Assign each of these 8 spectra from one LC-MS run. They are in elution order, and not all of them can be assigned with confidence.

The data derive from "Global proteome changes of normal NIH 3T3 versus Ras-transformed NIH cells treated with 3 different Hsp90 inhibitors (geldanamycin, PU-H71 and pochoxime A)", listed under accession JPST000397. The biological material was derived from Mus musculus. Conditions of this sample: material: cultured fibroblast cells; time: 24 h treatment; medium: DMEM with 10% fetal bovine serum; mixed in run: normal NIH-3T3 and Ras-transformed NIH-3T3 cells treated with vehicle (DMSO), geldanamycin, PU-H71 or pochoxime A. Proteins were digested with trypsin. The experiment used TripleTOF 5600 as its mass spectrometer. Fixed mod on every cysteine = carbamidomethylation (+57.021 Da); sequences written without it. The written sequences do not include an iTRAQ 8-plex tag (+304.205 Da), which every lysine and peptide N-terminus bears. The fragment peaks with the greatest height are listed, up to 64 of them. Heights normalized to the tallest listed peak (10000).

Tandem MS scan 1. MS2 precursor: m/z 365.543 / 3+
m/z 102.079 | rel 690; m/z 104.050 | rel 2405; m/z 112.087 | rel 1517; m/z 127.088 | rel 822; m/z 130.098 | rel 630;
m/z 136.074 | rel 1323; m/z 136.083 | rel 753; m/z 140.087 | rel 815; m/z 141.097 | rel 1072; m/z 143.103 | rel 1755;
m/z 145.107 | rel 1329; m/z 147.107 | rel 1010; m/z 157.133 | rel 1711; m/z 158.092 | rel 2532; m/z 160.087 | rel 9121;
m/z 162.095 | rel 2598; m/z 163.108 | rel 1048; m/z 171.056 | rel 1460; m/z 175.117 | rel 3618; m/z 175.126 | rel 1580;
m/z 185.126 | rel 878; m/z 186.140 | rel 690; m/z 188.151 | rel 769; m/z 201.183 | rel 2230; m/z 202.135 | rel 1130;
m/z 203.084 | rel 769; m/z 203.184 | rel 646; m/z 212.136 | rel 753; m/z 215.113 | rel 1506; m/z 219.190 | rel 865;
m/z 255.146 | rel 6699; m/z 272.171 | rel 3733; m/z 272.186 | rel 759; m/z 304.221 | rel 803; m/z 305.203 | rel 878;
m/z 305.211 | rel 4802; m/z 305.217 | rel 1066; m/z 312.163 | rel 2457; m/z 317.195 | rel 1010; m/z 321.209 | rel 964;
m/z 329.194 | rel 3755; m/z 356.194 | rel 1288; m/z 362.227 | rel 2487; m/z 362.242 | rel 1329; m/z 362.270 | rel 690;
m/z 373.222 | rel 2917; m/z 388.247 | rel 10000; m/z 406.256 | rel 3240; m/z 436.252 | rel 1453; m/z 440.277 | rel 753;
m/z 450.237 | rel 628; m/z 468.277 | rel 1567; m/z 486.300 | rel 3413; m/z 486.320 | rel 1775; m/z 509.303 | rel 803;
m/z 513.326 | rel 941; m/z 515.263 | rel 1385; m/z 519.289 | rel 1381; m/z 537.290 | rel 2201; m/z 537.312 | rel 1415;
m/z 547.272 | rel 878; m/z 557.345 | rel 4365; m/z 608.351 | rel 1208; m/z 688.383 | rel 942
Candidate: unidentified

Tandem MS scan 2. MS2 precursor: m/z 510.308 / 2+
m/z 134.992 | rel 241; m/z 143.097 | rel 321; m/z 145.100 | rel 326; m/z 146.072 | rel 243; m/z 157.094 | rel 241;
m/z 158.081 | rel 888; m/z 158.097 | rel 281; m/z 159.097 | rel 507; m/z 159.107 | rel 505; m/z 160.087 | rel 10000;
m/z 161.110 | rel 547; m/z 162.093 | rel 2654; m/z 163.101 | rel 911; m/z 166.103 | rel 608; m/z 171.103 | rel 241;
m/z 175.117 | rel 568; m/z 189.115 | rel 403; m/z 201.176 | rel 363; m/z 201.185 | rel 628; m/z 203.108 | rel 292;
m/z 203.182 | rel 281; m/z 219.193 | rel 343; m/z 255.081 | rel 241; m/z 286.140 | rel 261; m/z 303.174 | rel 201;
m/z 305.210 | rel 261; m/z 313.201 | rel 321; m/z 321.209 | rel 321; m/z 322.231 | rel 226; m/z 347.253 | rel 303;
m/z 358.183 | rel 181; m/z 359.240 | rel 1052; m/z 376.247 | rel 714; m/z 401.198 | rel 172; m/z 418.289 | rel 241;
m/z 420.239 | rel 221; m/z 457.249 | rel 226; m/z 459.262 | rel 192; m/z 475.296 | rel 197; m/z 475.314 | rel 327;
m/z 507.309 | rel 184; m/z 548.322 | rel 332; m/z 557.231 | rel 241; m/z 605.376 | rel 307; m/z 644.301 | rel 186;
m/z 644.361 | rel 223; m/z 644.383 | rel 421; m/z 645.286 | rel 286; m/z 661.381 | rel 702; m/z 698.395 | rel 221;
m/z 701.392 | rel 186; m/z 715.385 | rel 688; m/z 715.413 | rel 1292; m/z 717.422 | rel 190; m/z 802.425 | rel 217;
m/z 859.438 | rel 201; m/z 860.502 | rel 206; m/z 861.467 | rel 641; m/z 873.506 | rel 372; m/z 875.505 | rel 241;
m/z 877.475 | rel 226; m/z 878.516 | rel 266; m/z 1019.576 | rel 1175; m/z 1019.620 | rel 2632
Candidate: unassigned

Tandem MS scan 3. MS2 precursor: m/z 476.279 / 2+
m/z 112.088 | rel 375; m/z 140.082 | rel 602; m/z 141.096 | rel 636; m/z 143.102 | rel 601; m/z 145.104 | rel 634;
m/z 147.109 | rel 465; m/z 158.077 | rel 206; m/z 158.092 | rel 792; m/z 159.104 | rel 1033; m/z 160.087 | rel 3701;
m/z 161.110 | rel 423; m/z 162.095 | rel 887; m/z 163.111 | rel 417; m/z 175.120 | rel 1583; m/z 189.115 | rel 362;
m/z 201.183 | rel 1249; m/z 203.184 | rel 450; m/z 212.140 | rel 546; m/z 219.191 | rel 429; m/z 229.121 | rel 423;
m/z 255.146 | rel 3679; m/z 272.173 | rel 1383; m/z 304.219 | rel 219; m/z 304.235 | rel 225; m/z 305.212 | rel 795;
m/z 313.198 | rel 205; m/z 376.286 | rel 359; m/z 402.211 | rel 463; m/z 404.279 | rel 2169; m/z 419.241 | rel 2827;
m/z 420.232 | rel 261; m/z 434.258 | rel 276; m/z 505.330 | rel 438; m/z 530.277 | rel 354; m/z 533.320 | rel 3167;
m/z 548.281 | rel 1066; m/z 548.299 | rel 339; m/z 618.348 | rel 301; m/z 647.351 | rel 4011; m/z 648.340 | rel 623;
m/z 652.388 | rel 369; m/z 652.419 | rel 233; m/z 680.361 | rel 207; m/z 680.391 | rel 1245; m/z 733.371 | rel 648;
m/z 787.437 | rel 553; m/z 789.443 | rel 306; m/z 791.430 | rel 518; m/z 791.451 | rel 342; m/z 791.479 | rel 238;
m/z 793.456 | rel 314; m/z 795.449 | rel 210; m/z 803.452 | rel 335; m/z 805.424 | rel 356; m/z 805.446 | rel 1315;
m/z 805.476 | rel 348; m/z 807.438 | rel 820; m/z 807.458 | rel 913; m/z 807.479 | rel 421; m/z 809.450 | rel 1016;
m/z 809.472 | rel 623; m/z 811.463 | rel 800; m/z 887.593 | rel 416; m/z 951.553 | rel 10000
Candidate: not identified

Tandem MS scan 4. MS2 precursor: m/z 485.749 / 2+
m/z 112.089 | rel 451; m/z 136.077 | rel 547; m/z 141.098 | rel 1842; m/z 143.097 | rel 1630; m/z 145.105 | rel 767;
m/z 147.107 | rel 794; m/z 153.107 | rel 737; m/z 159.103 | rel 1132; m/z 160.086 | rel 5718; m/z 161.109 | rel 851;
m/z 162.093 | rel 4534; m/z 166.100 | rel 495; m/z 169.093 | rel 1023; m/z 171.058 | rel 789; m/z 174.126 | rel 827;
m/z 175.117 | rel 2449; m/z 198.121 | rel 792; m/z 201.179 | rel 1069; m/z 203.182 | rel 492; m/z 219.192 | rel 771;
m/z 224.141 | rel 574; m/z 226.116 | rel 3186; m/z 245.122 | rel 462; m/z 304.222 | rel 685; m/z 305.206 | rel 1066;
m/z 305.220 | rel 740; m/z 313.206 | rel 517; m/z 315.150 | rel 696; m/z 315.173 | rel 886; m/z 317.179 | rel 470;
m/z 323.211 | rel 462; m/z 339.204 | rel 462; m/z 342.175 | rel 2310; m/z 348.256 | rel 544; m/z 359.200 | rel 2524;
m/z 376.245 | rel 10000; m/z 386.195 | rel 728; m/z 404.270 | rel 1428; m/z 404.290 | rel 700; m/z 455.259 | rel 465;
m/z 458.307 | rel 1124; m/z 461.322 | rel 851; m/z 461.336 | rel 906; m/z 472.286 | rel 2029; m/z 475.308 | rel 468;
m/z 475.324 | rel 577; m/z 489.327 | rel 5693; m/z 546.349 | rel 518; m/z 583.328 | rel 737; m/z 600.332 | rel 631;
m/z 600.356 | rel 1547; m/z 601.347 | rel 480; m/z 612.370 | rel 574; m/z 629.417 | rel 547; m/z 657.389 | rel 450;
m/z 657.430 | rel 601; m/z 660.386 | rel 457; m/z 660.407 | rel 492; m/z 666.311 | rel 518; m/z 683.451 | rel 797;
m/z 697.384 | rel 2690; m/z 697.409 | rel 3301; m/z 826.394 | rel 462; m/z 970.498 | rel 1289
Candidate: no confident match

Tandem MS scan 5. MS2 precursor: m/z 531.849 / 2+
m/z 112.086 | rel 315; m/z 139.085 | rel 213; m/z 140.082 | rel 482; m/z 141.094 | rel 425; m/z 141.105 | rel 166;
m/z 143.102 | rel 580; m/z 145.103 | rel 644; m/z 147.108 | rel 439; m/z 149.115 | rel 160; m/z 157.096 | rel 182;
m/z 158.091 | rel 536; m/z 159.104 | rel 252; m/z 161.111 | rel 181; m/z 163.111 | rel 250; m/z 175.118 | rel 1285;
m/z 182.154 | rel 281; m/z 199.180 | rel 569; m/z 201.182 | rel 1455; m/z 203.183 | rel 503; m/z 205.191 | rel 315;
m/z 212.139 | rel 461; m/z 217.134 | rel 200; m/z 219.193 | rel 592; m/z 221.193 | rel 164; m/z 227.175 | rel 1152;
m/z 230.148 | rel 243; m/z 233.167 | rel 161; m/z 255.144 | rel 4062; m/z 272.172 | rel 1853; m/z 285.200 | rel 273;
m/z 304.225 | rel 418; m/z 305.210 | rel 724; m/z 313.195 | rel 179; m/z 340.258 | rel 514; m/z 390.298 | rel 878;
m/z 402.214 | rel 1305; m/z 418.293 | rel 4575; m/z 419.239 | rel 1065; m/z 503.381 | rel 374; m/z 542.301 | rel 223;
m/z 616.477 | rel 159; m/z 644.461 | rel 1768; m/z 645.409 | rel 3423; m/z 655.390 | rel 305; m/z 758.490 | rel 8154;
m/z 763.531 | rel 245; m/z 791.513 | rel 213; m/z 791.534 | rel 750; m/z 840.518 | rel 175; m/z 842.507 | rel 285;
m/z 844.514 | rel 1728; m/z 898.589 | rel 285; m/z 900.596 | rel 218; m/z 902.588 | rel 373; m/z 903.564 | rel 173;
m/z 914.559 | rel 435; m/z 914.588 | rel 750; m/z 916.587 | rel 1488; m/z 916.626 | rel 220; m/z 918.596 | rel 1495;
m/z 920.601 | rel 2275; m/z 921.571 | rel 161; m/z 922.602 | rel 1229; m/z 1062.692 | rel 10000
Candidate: none found

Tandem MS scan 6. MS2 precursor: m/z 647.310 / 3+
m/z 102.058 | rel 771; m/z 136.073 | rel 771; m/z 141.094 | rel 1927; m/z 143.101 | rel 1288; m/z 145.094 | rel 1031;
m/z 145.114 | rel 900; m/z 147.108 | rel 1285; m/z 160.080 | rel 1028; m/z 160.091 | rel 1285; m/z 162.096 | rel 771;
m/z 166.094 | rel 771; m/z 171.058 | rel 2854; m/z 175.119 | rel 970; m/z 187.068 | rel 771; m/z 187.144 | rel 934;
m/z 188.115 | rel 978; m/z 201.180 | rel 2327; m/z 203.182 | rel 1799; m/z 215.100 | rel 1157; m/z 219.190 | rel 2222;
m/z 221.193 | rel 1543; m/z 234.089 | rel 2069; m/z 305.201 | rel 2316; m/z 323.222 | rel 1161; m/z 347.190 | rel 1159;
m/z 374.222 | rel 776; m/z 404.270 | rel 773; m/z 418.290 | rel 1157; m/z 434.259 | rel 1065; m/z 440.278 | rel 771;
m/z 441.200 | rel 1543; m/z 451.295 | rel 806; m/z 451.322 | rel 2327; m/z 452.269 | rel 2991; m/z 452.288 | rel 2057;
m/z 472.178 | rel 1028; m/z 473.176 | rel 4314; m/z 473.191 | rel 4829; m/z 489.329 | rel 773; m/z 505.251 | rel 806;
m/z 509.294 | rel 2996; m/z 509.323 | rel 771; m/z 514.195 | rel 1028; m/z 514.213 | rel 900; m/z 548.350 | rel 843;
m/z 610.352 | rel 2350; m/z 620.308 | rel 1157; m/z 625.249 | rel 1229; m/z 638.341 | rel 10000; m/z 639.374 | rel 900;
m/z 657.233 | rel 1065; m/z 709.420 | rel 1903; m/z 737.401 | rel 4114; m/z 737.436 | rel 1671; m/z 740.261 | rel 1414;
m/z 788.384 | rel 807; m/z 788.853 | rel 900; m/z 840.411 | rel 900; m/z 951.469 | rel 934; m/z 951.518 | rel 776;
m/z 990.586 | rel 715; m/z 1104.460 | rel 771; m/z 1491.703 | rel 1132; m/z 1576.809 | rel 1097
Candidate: unassigned

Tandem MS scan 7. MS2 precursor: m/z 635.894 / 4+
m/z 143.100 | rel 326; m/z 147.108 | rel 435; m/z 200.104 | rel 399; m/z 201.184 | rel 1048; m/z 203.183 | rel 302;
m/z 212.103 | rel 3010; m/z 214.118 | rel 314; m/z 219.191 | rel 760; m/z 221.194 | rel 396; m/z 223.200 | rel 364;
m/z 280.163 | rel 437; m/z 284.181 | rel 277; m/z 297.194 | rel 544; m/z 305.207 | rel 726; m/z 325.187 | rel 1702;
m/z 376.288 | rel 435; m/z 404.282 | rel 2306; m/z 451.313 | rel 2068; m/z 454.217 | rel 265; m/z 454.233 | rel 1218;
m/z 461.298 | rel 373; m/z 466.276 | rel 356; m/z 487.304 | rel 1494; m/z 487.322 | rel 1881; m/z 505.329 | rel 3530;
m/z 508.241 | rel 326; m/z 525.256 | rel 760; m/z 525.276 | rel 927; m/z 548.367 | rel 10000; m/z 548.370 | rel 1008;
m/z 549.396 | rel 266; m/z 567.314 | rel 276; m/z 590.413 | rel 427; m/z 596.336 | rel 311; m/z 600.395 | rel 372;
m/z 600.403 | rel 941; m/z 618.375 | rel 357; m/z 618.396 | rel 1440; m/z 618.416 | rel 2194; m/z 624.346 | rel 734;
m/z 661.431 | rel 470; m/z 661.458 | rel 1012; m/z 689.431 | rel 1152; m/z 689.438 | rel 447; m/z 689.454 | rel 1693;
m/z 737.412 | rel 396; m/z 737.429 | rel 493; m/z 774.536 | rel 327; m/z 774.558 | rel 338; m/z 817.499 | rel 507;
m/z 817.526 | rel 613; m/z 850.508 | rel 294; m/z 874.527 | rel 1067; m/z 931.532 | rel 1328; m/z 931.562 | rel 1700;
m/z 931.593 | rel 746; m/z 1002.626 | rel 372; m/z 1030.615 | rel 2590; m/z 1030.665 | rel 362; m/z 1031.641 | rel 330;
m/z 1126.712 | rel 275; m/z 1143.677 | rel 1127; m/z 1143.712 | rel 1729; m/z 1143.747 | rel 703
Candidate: not identified

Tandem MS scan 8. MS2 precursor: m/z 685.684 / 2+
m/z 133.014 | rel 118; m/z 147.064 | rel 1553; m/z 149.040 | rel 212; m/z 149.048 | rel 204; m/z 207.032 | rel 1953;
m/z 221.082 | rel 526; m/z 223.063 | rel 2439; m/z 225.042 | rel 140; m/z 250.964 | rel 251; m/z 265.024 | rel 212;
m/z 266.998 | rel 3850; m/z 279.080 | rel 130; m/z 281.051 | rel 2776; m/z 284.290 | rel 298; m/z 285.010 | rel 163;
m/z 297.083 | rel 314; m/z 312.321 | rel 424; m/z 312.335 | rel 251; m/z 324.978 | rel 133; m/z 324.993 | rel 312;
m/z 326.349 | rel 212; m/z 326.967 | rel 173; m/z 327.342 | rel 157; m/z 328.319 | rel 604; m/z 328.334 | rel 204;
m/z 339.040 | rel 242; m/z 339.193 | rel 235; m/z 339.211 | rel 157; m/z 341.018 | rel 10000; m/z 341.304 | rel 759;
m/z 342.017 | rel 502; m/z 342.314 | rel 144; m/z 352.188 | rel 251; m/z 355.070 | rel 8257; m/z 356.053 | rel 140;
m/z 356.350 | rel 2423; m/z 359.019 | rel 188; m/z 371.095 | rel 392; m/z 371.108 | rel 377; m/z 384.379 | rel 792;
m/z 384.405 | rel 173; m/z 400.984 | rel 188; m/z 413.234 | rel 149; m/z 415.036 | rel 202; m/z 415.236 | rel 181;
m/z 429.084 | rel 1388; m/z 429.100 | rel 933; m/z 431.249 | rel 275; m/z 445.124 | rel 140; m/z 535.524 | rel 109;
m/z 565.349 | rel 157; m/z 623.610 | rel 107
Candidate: no confident match